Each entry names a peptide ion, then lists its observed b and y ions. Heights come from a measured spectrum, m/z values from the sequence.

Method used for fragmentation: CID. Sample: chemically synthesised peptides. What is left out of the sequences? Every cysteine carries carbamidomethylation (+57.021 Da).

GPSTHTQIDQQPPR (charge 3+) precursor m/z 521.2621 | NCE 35
-----
369.224|100.0 "y(3)"
597.281|58.0 "b(11)^2"
497.283|30.0 "y(4)"
704.352|29.0 "y(12)^2"
370.688|25.0 "y(6)^2"
469.222|25.0 "b(9)^2"
625.342|23.0 "y(5)"
740.369|20.0 "y(6)"
541.783|13.0 "y(9)^2"
411.709|11.0 "b(8)^2"
533.252|10.0 "b(10)^2"
709.326|10.0 "b(7)"
822.410|10.0 "b(8)"
427.230|7.0 "y(7)^2"
937.437|7.0 "b(9)"
313.174|6.0 "y(5)^2"
480.220|6.0 "b(5)"
240.614|5.0 "b(5)^2"
853.453|5.0 "y(7)"
185.116|4.0 "y(3)^2"
272.172|4.0 "y(2)"
355.167|4.0 "b(7)^2"
660.836|4.0 "y(11)^2"
175.119|3.0 "y(1)"
155.081|2.0 "b(2)"
491.259|2.0 "y(8)^2"
581.268|2.0 "b(6)"
610.313|2.0 "y(10)^2"
645.807|2.0 "b(12)^2"
1065.496|2.0 "b(10)"
1193.555|2.0 "b(11)"
694.334|1.0 "b(13)^2"
-----

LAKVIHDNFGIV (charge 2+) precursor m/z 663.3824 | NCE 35
-----
604.843|100.0 "b(11)^2"
548.301|23.0 "b(10)^2"
801.389|12.0 "y(7)"
525.376|11.0 "b(5)"
571.322|6.0 "y(10)^2"
1095.595|6.0 "b(10)"
412.292|4.0 "b(4)"
914.473|4.0 "y(8)"
519.790|3.0 "b(9)^2"
777.462|3.0 "b(7)"
891.505|3.0 "b(8)"
1013.541|3.0 "y(9)"
1038.573|3.0 "b(9)"
435.260|1.0 "y(4)"
-----

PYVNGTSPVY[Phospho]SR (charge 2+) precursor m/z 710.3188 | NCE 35
-----
701.302|100.0 "y(5)"
788.334|22.0 "y(6)"
1060.446|22.0 "y(9)"
946.403|13.0 "y(8)"
1159.514|12.0 "y(10)"
261.123|11.0 "b(2)"
661.792|8.0 "y(11)^2"
889.382|8.0 "y(7)"
360.192|7.0 "b(3)"
505.181|7.0 "y(3)"
632.304|7.0 "b(6)"
474.235|6.0 "b(4)"
604.249|4.0 "y(4)"
262.151|3.0 "y(2)"
580.261|3.0 "y(10)^2"
531.256|2.0 "b(5)"
915.457|2.0 "b(9)"
719.336|1.0 "b(7)"
1158.487|1.0 "b(10)"
1245.519|1.0 "b(11)"
-----